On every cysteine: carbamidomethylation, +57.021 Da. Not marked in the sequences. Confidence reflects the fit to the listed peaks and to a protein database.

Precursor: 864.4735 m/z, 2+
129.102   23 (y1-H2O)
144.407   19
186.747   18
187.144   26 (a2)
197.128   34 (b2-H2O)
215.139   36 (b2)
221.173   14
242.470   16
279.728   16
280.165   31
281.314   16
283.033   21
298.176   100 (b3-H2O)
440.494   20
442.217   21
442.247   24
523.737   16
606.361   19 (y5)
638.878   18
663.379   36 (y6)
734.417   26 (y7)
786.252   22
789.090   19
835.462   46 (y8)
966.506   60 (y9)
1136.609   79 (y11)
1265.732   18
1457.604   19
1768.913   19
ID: ITTLYGLMTAGAQLFK (probable)
PTMs: none
Elemental formula: C80H130N18O22S
Calculated mass: 1726.9328 Da
Error: -0.2 ppm
Bond coverage: 7 of 15
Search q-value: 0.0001
From protein: Selenoprotein L (selenol, A0A671V8T0)
Taxon: Sparus aurata
Precursor neutral mass: 1726.932 Da
Stretches of unproven order: I1-T2, T3-Y5, G6-L7, A12-K16

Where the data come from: The origin of the sample is Sparus aurata. Sample conditions: material: liver; trial: hypoxia; time: 48 h. The peptides come from proteins digested with trypsin. Acquisition instrument: Q Exactive.